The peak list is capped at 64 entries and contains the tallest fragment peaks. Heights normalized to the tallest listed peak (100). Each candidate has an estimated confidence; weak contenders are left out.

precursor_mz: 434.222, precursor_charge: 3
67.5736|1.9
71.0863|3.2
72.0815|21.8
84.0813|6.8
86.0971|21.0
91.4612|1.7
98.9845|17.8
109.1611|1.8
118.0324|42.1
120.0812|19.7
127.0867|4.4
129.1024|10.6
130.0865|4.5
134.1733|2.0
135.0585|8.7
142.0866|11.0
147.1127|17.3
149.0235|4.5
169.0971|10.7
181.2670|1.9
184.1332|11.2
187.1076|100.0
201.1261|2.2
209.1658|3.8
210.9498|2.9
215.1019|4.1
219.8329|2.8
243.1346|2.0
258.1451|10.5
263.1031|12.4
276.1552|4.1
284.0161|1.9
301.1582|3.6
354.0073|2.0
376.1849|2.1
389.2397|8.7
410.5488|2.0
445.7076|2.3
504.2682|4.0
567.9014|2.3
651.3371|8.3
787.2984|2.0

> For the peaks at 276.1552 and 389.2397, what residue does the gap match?
The two peaks differ by 113.0845; this matches leucine or isoleucine (L/I), residue mass 113.0841.

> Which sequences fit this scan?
{"FSSTLNFN(+0.98)IEK": "high, 99%"}

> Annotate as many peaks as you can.
immonium K-NH3 = 84.0813, immonium L/I = 86.0971, immonium F = 120.0812, y_1-H2O = 129.1024, y_1-NH3 = 130.0865, y_1 = 147.1127, y_2-H2O = 258.1451, y_2 = 276.1552, int. FN(+0.98)I = 376.1849, y_3 = 389.2397, y_4 = 504.2682, y_5 = 651.3371

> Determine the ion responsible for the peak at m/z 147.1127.
The peak at m/z 147.1127 comes from y_1, that is, the last residue (K), charge 1+.

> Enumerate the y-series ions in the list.
y1, y2, y3, y4 and y5.